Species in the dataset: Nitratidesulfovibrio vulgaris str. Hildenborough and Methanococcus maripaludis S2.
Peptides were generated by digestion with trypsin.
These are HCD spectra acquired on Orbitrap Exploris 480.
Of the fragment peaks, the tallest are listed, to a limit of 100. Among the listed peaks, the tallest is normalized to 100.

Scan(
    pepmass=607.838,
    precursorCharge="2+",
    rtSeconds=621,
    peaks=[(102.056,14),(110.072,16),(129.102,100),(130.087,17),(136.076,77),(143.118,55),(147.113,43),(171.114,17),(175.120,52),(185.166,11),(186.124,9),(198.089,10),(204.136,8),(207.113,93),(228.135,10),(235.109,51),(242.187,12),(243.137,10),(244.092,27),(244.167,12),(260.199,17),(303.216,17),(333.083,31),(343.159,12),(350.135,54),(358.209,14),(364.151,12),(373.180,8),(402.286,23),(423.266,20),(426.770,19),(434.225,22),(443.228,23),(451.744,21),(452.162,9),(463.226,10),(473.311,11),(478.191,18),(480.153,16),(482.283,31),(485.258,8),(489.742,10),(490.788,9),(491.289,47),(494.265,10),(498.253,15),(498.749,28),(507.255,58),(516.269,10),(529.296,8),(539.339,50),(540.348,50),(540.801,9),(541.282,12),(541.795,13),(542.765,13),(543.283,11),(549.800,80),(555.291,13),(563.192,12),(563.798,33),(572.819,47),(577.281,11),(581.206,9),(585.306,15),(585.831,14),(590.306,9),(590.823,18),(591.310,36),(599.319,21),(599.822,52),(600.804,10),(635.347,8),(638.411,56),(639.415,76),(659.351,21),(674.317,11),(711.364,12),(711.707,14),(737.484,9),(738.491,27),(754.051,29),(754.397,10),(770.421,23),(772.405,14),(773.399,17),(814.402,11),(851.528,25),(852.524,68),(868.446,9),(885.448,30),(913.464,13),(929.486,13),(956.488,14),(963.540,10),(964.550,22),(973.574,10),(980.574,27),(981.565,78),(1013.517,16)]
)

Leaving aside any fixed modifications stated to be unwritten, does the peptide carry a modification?
No, there is none to report.

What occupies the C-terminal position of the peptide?
R = arginine.

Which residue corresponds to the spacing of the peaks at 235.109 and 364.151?
The residue matching the gap of 129.042 is glutamate (E), residue mass 129.043.

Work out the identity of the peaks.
[(207.113, "a2"), (136.076, "imm. Y"), (638.411, "y5"), (175.120, "y1"), (235.109, "b2"), (539.339, "y4"), (563.798, "y9-NH3^2+"), (980.574, "y8"), (851.528, "y7"), (402.286, "y3"), (599.319, "prec-NH3^2+"), (478.191, "b4"), (303.216, "y2"), (110.072, "imm. H"), (102.056, "imm. E"), (364.151, "b3"), (963.540, "y8-NH3"), (490.788, "y8^2+"), (737.484, "y6")]

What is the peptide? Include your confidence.
- AYENVVHVKR | firm

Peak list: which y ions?
y1, y2, y3, y4, y5, y6, y7 and y8.

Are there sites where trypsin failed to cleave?
The peptide has 1, after K9.